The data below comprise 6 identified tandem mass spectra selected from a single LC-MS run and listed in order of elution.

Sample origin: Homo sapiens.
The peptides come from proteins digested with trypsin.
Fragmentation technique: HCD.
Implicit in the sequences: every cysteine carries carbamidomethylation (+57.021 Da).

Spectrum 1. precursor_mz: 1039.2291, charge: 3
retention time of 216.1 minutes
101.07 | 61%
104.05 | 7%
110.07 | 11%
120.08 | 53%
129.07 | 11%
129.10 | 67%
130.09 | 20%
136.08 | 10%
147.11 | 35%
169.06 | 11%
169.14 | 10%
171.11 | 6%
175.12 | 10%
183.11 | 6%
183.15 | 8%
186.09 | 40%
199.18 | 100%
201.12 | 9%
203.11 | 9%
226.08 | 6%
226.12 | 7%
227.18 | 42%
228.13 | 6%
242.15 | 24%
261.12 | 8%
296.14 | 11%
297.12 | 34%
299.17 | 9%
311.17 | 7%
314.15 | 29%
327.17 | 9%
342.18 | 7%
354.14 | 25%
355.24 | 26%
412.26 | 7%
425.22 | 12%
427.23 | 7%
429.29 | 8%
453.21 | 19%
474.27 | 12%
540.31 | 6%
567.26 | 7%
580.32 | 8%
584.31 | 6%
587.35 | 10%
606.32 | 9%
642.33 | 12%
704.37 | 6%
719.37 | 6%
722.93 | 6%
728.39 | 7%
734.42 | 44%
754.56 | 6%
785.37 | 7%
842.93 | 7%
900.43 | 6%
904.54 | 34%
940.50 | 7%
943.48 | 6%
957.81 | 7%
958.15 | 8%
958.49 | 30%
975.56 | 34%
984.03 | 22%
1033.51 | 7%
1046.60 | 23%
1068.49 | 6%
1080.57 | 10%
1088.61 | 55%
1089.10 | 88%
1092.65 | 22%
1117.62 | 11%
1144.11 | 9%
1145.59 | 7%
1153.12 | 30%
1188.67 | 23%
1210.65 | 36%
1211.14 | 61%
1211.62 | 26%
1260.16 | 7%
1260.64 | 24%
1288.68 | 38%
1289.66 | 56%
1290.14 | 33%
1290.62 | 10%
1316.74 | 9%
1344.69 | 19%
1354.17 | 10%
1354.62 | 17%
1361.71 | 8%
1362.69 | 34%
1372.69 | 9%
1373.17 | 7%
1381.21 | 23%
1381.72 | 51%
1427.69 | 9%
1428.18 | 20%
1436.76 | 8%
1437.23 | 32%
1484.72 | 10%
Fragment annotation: 147.11 = y1 +K; 474.27 = y4 +NNV; 587.35 = y5 +L; 734.42 = y6 +F; 904.54 = y8 +GI; 975.56 = y9 +A; 1046.60 = y10 +A; 1117.62 = y11 +A; 1188.67 = y12 +A; 1316.74 = y13 +Q; 722.93 = y14^2 +K; 1088.61 = y21^2; 1153.12 = y22^2 +E; 1210.65 = y23^2 +D; 1260.16 = y24^2 +V; 1288.68 = y25^2 +G; 1381.21 = y27^2 +GQ; 227.18 = b2 +II; 355.24 = b3 +Q; 412.26 = b4 +G; 540.31 = b5 +Q; 129.10 = y1-H2O; 130.09 = y1-NH3; 1144.11 = y22-H2O^2; 1372.69 = y27-NH3^2; 580.32 = b6-NH3; 199.18 = a2; 242.15 = int. AGI; 299.17 = int. IQG; 314.15 = int. QGQ; 342.18 = int. LNN; 427.23 = int. IQGQ; 101.07 = Q immonium; 120.08 = F immonium; 1381.72 = y27^2 isotope
Putative IDs: {"IIQGQGVDEPLSETGFKQAAAAGIFLNNVK": "99%"}
Modified residues: none; Bond coverage: 19 of 29; Protein: Fructose-2,6-bisphosphatase TIGAR (TIGAR, Q9NQ88); Organism: Homo sapiens

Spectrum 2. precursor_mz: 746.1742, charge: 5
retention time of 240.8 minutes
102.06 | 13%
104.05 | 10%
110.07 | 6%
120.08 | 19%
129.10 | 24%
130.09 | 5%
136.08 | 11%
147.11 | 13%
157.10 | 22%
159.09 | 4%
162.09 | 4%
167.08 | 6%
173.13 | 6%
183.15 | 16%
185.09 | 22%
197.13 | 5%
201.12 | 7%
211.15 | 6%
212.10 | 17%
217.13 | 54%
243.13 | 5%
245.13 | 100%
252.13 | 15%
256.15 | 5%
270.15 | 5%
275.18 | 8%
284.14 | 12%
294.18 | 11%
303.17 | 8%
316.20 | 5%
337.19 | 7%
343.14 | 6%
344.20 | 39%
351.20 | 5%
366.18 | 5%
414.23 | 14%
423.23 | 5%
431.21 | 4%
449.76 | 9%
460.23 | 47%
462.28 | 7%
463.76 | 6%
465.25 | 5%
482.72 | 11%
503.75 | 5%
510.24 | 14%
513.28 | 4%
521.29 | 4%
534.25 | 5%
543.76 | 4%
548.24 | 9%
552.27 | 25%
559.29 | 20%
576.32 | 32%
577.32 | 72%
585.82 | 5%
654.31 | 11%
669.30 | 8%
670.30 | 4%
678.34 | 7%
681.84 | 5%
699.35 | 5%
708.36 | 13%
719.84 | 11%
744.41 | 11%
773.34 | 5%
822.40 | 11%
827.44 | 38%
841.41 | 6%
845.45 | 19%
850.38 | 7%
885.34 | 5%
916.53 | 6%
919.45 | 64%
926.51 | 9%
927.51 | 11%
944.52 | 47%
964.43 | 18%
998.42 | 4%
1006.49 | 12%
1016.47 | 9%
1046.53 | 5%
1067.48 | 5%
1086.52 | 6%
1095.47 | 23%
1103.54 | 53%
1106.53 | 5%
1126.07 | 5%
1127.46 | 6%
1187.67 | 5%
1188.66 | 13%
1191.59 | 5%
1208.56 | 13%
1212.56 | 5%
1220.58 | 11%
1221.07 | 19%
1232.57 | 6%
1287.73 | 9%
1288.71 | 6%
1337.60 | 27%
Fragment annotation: 147.11 = y1 +K; 294.18 = y2 +F; 577.32 = y4 +PW; 708.36 = y5 +M; 822.40 = y6 +N; 919.45 = y7 +P; 460.23 = y7^2; 1006.49 = y8 +S; 503.75 = y8^2; 1103.54 = y9 +P; 552.27 = y9^2; 1232.57 = y10 +E; 1220.58 = y21^2; 462.28 = b4; 576.32 = b5 +N; 337.19 = b6^2 +P; 744.41 = b7 +A; 845.45 = b8 +T; 423.23 = b8^2; 944.52 = b9 +V; 521.29 = b10^2 +P; 1287.73 = b12 +FV; 1126.07 = b21^2; 1191.59 = b22^2 +M; 129.10 = y1-H2O; 130.09 = y1-NH3; 1086.52 = y9-NH3; 543.76 = y9-NH3^2; 559.29 = b5-NH3; 827.44 = b8-H2O; 414.23 = b8-H2O^2; 926.51 = b9-H2O; 463.76 = b9-H2O^2; 585.82 = b11-H2O^2; 916.53 = a9; 157.10 = int. PS-CO; 167.08 = int. PS-H2O; 173.13 = int. TV-CO; 183.15 = int. PI-CO; 185.09 = int. PS; 197.13 = int. VP; 201.12 = int. TV; 211.15 = int. PI; 212.10 = int. NP; 217.13 = int. PF-CO; 243.13 = int. LE; 245.13 = int. PF; 252.13 = int. PAT-H2O; 256.15 = int. PW-CO; 270.15 = int. PAT; 284.14 = int. PW; 343.14 = int. PNM; 344.20 = int. VPF; 431.21 = int. PWF; 678.34 = int. PISGWH; 773.34 = int. PNMPWF; 102.06 = E immonium; 104.05 = M immonium; 110.07 = H immonium; 120.08 = F immonium; 136.08 = Y immonium; 159.09 = W immonium
Putative IDs: {"KIGYNPATVPFVPISGWHGDNMLEPSPNMPWFK": "99%"}
Modified residues: none; Bond coverage: 19 of 32; Protein: Elongation factor 1-alpha 2 (EEF1A2, Q05639); Organism: Homo sapiens

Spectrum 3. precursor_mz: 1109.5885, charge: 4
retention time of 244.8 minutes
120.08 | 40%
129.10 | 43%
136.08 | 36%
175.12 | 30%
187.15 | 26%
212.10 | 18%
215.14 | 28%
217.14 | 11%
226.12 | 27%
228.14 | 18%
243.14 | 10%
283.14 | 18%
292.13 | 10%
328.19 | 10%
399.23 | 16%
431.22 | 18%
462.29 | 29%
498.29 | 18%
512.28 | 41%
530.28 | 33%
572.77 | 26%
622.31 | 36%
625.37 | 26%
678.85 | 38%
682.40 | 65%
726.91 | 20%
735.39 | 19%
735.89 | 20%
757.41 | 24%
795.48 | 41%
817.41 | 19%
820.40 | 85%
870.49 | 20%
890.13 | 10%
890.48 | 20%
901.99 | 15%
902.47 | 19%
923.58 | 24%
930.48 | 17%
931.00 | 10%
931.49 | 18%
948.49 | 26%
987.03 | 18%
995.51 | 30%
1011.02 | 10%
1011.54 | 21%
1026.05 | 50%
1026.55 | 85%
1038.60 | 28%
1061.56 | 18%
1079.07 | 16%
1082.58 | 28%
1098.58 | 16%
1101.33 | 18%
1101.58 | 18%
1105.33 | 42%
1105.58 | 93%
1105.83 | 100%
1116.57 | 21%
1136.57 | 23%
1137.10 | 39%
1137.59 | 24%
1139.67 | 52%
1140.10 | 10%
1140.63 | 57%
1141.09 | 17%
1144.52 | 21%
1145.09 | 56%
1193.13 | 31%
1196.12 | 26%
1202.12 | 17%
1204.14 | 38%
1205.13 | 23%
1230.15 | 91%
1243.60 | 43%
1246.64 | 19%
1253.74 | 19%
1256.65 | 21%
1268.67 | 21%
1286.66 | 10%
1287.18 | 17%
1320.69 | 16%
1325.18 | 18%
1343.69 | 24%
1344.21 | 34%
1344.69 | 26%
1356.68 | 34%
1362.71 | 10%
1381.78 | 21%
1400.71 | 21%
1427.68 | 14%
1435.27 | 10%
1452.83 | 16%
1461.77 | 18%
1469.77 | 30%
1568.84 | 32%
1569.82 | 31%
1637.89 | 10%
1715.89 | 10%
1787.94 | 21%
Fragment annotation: 175.12 = y1 +R; 625.37 = y5; 682.40 = y6 +G; 228.14 = y6^3; 795.48 = y7 +L; 923.58 = y8 +K; 462.29 = y8^2; 1038.60 = y9 +D; 1139.67 = y10 +T; 1381.78 = y12 +EI; 1452.83 = y13 +A; 726.91 = y13^2; 1637.89 = y15 +NA; 1026.05 = y19^2; 1082.58 = y20^2 +L; 1140.10 = y21^2 +D; 1204.14 = y22^2 +Q; 1325.18 = y24^2 +NK; 1144.52 = b10; 572.77 = b10^2; 1243.60 = b11 +V; 622.31 = b11^2; 1356.68 = b12 +L; 678.85 = b12^2; 1469.77 = b13 +L; 735.39 = b13^2; 1568.84 = b14 +V; 1715.89 = b15 +F; 1079.07 = b19^2; 1136.57 = b20^2 +D; 1193.13 = b21^2 +L; 217.14 = a2; 1105.33 = precursor-NH3^4; 283.14 = int. PNA; 399.23 = int. DAVL; 120.08 = F immonium; 735.89 = b13^2 isotope; 1026.55 = y19^2 isotope; 1105.58 = precursor-NH3^4 isotope; 1105.83 = precursor-NH3^4 2nd isotope
Putative IDs: {"MLAEDELRDAVLLVFANKQDLPNAMNAAEITDKLGLHSLR": "99%"}
Modified residues: none; Bond coverage: 21 of 39

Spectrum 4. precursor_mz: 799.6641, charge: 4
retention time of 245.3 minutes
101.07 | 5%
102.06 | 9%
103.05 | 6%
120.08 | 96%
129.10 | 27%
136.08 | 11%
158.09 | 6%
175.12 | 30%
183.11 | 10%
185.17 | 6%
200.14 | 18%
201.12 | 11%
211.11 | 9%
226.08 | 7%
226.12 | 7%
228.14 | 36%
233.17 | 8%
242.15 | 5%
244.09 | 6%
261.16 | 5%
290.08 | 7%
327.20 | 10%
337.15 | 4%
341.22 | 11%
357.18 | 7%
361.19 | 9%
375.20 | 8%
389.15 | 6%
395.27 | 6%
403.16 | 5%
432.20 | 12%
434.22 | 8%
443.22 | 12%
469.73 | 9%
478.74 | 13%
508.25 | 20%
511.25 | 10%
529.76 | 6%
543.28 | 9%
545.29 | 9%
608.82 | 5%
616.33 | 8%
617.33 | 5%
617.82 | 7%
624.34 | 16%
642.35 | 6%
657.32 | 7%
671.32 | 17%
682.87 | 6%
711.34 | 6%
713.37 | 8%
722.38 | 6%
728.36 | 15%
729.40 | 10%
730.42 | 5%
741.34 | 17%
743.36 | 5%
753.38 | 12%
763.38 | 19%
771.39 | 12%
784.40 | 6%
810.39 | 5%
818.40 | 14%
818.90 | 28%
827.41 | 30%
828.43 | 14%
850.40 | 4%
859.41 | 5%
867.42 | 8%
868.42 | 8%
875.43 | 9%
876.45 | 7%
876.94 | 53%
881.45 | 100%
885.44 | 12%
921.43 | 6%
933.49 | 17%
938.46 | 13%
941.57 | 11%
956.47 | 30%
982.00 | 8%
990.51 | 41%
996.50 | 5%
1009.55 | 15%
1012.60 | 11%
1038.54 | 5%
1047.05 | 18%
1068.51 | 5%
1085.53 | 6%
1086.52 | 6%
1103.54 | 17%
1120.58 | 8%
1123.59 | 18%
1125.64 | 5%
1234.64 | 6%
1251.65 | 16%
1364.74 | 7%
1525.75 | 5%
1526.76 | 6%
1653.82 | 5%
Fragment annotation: 175.12 = y1 +R; 361.19 = y3 +AD; 508.25 = y4 +F; 671.32 = y5 +Y; 784.40 = y6 +L; 881.45 = y7 +P; 1009.55 = y8 +K; 1123.59 = y9 +N; 375.20 = y9^3; 1251.65 = y10 +Q; 1364.74 = y11 +I; 682.87 = y11^2; 1653.82 = y13 +Q(deam)C; 827.41 = y13^2; 876.94 = y14^2 +V; 933.49 = y15^2 +L; 990.51 = y16^2 +N; 1047.05 = y17^2 +L; 1120.58 = y18^2 +F; 642.35 = b6; 771.39 = b7 +E; 885.44 = b8 +N; 443.22 = b8^2; 956.47 = b9 +A; 478.74 = b9^2; 1103.54 = b10 +F; 608.82 = b11^2 +L; 722.38 = b13^2 +NL; 158.09 = y1-NH3; 1234.64 = y10-NH3; 617.33 = y10-H2O^2; 617.82 = y10-NH3^2; 818.40 = y13-H2O^2; 818.90 = y13-NH3^2; 982.00 = y16-NH3^2; 1038.54 = y17-NH3^2; 211.11 = b2-H2O; 511.25 = b5-H2O; 624.34 = b6-H2O; 753.38 = b7-H2O; 867.42 = b8-H2O; 434.22 = b8-H2O^2; 938.46 = b9-H2O; 469.73 = b9-H2O^2; 1085.53 = b10-H2O; 1086.52 = b10-NH3; 657.32 = b12-NH3^2; 713.37 = b13-H2O^2; 102.06 = a1; 201.12 = a2; 200.14 = int. LN-CO; 226.08 = int. EN-H2O; 228.14 = int. LN; 233.17 = int. FL-CO; 242.15 = int. IQ; 244.09 = int. EN; 261.16 = int. FL; 290.08 = int. Q(deam)C; 327.20 = int. NLV; 341.22 = int. LNL; 357.18 = int. LEN; 389.15 = int. VQ(deam)C; 403.16 = int. Q(deam)CI; 101.07 = Q immonium; 120.08 = F immonium; 136.08 = Y immonium; 868.42 = b8-H2O isotope
Putative IDs: {"EVKGDLENAFLNLVQ(deam)CIQNKPLYFADR": "98%"}
Modified residues: deamidation on Q15; Bond coverage: 19 of 26; Protein: Annexin A2 (ANXA2, P07355); Organism: Homo sapiens

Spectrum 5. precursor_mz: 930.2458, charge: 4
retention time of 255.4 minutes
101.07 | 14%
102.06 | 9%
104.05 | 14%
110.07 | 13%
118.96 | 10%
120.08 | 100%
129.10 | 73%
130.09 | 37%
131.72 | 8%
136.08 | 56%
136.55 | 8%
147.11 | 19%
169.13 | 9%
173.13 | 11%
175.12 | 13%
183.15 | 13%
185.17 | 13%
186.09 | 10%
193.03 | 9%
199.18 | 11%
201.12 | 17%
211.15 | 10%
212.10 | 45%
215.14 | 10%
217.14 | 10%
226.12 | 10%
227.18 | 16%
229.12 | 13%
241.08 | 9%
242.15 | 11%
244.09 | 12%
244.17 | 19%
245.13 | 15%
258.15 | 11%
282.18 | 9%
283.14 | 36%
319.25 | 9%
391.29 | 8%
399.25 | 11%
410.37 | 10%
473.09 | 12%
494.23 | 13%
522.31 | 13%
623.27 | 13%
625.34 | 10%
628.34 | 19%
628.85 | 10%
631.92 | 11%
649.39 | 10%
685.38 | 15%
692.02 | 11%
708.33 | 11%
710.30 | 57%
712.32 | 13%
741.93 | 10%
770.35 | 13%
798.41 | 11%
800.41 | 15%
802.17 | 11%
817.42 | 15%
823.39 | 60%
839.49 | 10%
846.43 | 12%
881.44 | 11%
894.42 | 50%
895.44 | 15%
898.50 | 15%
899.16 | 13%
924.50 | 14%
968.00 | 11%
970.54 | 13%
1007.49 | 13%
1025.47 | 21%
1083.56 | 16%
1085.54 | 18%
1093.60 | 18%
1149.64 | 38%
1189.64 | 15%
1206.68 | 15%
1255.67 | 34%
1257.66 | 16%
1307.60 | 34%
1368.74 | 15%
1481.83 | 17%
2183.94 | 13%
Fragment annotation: 147.11 = y1 +K; 494.23 = y4 +MTD; 623.27 = y5 +E; 710.30 = y6 +S; 823.39 = y7 +I; 894.42 = y8 +A; 1025.47 = y9 +M; 1307.60 = y12 +PNA; 245.13 = b2 +ML; 970.54 = b8; 1255.67 = b11 +DAV; 628.34 = b11^2; 1368.74 = b12 +L; 1481.83 = b13 +L; 1149.64 = b20^2; 898.50 = b24^3; 129.10 = y1-H2O; 130.09 = y1-NH3; 217.14 = a2; 283.14 = int. PNA; 101.07 = Q immonium; 102.06 = E immonium; 104.05 = M immonium; 120.08 = F immonium
Putative IDs: {"MLLVDELRDAVLLLFANKQDLPNAMAISEMTDK": "90%"}
Modified residues: none; Bond coverage: 14 of 32; Protein: ADP-ribosylation factor 4 (ARF4, P18085); Organism: Homo sapiens

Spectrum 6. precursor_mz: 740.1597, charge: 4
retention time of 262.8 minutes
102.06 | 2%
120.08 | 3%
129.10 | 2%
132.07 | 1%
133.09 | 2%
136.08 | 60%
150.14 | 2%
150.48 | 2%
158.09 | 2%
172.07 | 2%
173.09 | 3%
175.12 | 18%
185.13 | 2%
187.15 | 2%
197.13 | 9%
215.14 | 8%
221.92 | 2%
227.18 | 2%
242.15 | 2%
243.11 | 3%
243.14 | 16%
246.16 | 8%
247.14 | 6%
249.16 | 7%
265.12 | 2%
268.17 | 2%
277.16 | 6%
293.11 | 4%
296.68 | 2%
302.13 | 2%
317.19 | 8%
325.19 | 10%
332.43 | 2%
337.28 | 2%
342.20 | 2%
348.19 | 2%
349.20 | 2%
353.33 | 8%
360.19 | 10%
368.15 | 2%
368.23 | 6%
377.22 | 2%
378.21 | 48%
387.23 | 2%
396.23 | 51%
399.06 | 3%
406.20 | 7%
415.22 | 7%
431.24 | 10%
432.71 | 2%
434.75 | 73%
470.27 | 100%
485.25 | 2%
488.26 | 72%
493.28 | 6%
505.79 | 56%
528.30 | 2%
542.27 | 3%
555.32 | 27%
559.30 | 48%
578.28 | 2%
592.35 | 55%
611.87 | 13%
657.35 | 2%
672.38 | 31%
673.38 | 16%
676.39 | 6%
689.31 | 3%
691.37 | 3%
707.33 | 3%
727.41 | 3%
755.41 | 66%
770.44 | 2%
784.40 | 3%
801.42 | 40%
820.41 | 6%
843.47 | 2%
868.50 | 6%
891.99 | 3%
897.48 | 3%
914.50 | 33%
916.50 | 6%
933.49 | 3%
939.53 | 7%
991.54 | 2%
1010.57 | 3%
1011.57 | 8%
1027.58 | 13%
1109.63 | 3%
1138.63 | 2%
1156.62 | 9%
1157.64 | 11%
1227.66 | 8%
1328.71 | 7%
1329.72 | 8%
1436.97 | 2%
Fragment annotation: 175.12 = y1 +R; 246.16 = y2 +A; 317.19 = y3 +A; 431.24 = y4 +N; 488.26 = y5 +G; 559.30 = y6 +A; 672.38 = y7 +L; 801.42 = y8 +E; 914.50 = y9 +L; 1027.58 = y10 +I; 1156.62 = y11 +E; 1227.66 = y12 +A; 1328.71 = y13 +T; 158.09 = y1-NH3; 542.27 = y6-NH3; 784.40 = y8-NH3; 897.48 = y9-NH3; 1010.57 = y10-NH3; 505.79 = y10-NH3^2; 1138.63 = y11-H2O; 242.15 = a3; 243.11 = int. AGN; 268.17 = int. APV; 302.13 = int. TAE; 325.19 = int. GAPV; 342.20 = int. VLE; 348.19 = int. YLA; 360.19 = int. PVY; 406.20 = int. LEY; 415.22 = int. LTAE; 102.06 = E immonium; 136.08 = Y immonium; 1157.64 = y11 isotope; 1329.72 = y13 isotope
Putative IDs: {"(ac)-VGAGAPVYLAAVLEYLTAEILELAGNAAR": "90%"}
Modified residues: acetylation on the N-terminus; Bond coverage: 13 of 28